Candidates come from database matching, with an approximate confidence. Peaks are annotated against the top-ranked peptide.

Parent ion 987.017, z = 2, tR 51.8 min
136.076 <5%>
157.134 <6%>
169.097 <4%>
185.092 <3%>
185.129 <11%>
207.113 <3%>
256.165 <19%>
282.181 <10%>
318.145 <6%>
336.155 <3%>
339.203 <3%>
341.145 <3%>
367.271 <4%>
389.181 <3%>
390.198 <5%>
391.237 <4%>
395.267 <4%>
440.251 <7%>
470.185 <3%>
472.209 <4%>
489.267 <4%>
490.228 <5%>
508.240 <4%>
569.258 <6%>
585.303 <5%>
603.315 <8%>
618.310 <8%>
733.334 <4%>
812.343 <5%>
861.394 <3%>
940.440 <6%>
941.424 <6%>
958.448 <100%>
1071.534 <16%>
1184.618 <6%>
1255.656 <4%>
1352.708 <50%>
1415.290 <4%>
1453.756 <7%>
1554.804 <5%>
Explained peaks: 390.198 y3 | 489.267 y4 | 618.310 y5 | 733.334 y6 | 861.394 y8 | 958.448 y9 | 1071.534 y10 | 1184.618 y11 | 1255.656 y12 | 1352.708 y13 | 1453.756 y14 | 1554.804 y15 | 185.129 b2 | 256.165 b3 | 940.440 y9-H2O | 941.424 y9-NH3 | 603.315 b6-H2O | 157.134 a2 | 169.097 internal PA | 282.181 internal PAL | 318.145 internal AYT-H2O | 336.155 internal AYT | 339.203 internal IPGA | 341.145 internal PGAD | 395.267 internal PALI | 470.185 internal PGADE | 569.258 internal PGADEV | 136.076 immonium Y
Rank 1: AIAYTTPALIPGADEVNEK
Posterior probability: 99%
Modifications: none; Formula: C88H141N21O30; Calculated mass: 1972.0153 Da; Intensity explained: 86%; Bonds covered: 14 of 18; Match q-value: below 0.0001; From protein: Dioxygenase hydroxylase component alpha subunit (FRAAL3402, Q0RKB2); Organism: Frankia alni; Residues whose order the peaks leave open: A1-I2, G12-A13, N17-K19

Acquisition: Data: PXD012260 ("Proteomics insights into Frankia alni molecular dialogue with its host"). Species sampled: Frankia alni ACN14a. The enzyme used for digestion was trypsin. Spectrometer: Q Exactive.